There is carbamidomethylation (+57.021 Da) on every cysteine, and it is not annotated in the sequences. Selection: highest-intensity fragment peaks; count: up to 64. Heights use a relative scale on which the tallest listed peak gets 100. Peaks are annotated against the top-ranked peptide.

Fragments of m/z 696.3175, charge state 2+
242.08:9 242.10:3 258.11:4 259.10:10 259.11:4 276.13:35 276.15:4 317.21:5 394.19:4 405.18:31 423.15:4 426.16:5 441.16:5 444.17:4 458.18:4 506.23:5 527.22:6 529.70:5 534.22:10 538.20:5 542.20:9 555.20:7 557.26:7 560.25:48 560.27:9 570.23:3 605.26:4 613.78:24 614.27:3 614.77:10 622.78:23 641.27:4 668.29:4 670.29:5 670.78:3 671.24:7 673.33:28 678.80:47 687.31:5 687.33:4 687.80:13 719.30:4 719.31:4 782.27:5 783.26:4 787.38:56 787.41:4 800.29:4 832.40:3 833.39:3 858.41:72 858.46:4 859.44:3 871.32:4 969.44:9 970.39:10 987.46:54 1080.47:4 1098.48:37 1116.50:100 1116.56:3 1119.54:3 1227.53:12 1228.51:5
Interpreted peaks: 317.21 [y3], 560.25 [y4], 673.33 [y5], 787.38 [y6], 394.19 [y6++], 858.41 [y7], 987.46 [y8], 1116.50 [y9], 622.78 [y10++], 276.13 [b2], 405.18 [b3], 534.22 [b4], 605.26 [b5], 719.30 [b6], 832.40 [b7], 969.44 [y8-H2O], 1098.48 [y9-H2O], 613.78 [y10-H2O++], 614.27 [y10-NH3++], 259.10 [b2-NH3], 1227.53 [b10-H2O], 1228.51 [b10-NH3], 687.31 [p-H2O++], 687.80 [p-NH3++], 258.11 [QE internal], 527.22 [IY[Phospho]AV internal], 542.20 [ANIY[Phospho] internal]
Sequence: FQEEANIY[Phospho]AVK - firm, 99%
Modifications: phosphorylation on Y8 | Mass error: +2.5 ppm | Explained intensity: 74% | Bonds covered: 8 of 10 | Source protein: Pre-B-cell leukemia transcription factor 2 (PBX2, P40425) | Position in protein: 309-319 | Species: Homo sapiens | Stretches of unproven order: A9-K11

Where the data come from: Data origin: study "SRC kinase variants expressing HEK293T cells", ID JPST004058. This sample is of Homo sapiens origin. Sample details: strain: HEK293T; material: cell lysate; extract: TiO2 phosphopeptide enrichment. The protease here was trypsin.